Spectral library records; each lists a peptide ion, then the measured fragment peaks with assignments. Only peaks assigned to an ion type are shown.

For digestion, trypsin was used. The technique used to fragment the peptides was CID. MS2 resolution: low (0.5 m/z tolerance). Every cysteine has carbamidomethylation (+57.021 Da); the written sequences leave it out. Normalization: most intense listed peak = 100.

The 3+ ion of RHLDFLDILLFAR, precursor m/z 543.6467
246.0	6	y2
393.1	45	y3
394.1	13	y3 M+1
449.3	23	b7^2
506.1	100	y4
507.2	13	y4 M+1
522.1	5	b4
562.4	80	b9^2
619.0	90	b10^2 or y5
669.2	3	b5
782.3	4	b6
847.3	6	y7
848.4	2	y7 M+1
897.3	4	b7
Assignment confidence: 99%

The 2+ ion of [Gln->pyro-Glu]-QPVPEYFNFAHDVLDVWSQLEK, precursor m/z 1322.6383
604.2	28	y5
605.0	12	y5 M+1
697.1	17	b6
790.2	26	y6
791.3	15	y6 M+1
889.3	35	y7
1056.5	38	y17^2
1105.3	20	b9
1169.3	100	y19^2
1216.6	15	y10
1217.5	8	y10 M+1
1218.5	26	y20^2
1428.6	19	b12
1429.7	12	b12 M+1
1640.5	13	b14
1641.3	15	b14 M+1
1755.5	28	b15
1756.5	15	b15 M+1
1800.7	14	y15
Assignment confidence: 99%